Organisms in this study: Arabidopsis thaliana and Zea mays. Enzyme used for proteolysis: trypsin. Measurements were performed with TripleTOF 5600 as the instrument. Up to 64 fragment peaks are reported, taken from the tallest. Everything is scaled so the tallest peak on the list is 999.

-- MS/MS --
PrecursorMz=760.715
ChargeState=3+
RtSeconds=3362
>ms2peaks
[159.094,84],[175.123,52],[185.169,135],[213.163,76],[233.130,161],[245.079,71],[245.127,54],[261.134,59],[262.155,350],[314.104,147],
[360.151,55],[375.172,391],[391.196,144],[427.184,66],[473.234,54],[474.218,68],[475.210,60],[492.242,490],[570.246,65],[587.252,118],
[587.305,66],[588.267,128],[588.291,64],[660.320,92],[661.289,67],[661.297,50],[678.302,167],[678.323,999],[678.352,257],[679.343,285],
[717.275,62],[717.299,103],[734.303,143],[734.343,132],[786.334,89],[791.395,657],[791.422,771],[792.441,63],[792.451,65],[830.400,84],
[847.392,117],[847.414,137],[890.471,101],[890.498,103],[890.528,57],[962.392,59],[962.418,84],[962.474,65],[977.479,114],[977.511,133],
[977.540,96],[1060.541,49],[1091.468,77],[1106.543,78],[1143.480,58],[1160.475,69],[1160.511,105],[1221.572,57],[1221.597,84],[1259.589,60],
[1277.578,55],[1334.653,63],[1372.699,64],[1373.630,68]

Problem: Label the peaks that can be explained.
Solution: 175.123 -> y1 +R | 262.155 -> y2 +S | 391.196 -> y3 +E | 492.242 -> y4 +T | 678.323 -> y5 +W | 791.395 -> y6 +L | 890.471 -> y7 +V | 977.511 -> y8 +S | 1106.543 -> y9 +E | 1221.572 -> y10 +D | 1334.653 -> y11 +L | 847.414 -> y14²⁺ +PDF | 213.163 -> b2 +LV | 587.305 -> b5 +PYN | 245.127 -> y2-NH3 | 474.218 -> y4-H2O | 475.210 -> y4-NH3 | 660.320 -> y5-H2O | 661.297 -> y5-NH3 | 977.479 -> y16-NH3²⁺ | 1373.630 -> b12-NH3 | 185.169 -> a2 | 245.079 -> internal DE | 360.151 -> internal PDF | 375.172 -> internal PYN | 473.234 -> internal PDFL | 587.252 -> internal PYNPD | 588.267 -> internal PDFLD | 159.094 -> Imm-W

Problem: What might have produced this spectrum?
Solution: LVPYNPDFLDESVLWTESR (confidence 99%)

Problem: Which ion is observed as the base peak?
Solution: Assignment for m/z 678.323: y5, i.e. the last 5 residues (WTESR), charge 1+.

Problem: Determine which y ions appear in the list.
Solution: y1, y2, y3, y4, y5, y6, y7, y8, y9, y10, y11 and y14.